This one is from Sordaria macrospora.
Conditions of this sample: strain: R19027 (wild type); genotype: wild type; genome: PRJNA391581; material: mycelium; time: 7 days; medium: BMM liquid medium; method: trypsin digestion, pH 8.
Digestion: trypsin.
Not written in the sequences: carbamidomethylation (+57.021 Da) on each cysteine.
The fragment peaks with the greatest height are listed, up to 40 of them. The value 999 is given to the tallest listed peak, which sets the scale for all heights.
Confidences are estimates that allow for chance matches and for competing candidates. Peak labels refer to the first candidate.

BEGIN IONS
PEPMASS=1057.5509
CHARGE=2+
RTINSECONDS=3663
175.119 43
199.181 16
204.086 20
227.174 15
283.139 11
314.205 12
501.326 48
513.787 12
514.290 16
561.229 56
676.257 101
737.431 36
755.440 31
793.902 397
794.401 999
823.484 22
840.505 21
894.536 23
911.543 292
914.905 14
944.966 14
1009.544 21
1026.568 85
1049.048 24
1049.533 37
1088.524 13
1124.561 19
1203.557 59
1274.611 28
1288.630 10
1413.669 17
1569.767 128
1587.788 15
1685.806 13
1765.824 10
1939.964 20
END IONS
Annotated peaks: y14^2+ 793.902; y8 911.543; y14-NH3 1569.767; int(PANYDD) 676.257; y9 1026.568; b11 1203.557; int(PANYD) 561.229; y4 501.326; y1 175.119; precursor-NH3^2+ 1049.048; y7-NH3 823.484; y7 840.505; y9-NH3 1009.544; b18 1939.964; y10-NH3 1124.561; a2 199.181; b2 227.174; b10 1088.524; b3 314.205; y9^2+ 513.787; int(PAN) 283.139
Suggested sequence: LLSVDPANYDDAPLEGIRR, probable, 90%
Chemical formula: C92H148N26O31 | Explained intensity: 52% | Protein: 5-oxoprolinase (SMACR_03136, A0A8S8ZXX1) | Location: 36-54 | Organism: Sordaria macrospora | Measured neutral mass: 2113.087 Da | Order not shown by the fragments: V4-D5, P6-D10, P13-E15, G16-R18